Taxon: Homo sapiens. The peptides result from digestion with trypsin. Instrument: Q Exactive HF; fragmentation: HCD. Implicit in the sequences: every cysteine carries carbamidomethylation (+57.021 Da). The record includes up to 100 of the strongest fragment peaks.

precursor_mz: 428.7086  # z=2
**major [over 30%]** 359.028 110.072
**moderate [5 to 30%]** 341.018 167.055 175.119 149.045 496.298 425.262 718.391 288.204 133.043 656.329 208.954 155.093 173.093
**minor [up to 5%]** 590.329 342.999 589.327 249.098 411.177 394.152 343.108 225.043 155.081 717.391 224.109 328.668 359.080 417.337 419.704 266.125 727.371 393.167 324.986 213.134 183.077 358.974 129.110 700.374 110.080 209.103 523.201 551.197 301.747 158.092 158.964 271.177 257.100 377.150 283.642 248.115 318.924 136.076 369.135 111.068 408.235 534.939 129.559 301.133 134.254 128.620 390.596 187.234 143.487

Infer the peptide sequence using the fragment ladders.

With m/z 428.7086 and charge 2+, the precursor has a neutral mass of 855.403 Da.

Starting from water plus a proton (19.018), the y series reads from the C-terminus:
y1 175.119: +156.101 = R
y2 288.204: +113.085 = L/I
y3 425.262: +137.058 = H
y4 496.298: +71.036 = A
y5 656.329: +160.031 = C(+57.02)
y6 727.371: +71.042 = A
Last y ion to whole peptide (MH+): 129.04 = E

The matched peptide is EACAHLR, calculated mass 855.402 Da. The masses do not tell L from I, so that choice is not read from the ladders.

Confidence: 0.99
Fragment assignments:
- 110.072: H immonium
- 133.043: C(cam) immonium
- 158.092: y1-NH3
- 173.093: a2
- 175.119: y1
- 183.077: b2-H2O
- 271.177: y2-NH3
- 288.204: y2
- 328.668: y5^2
- 343.108: b3-H2O
- 369.135: internal-CAH
- 408.235: y3-NH3
- 419.704: parent-H2O^2
- 425.262: y3
- 496.298: y4
- 551.197: b5-H2O
- 656.329: y5
- 727.371: y6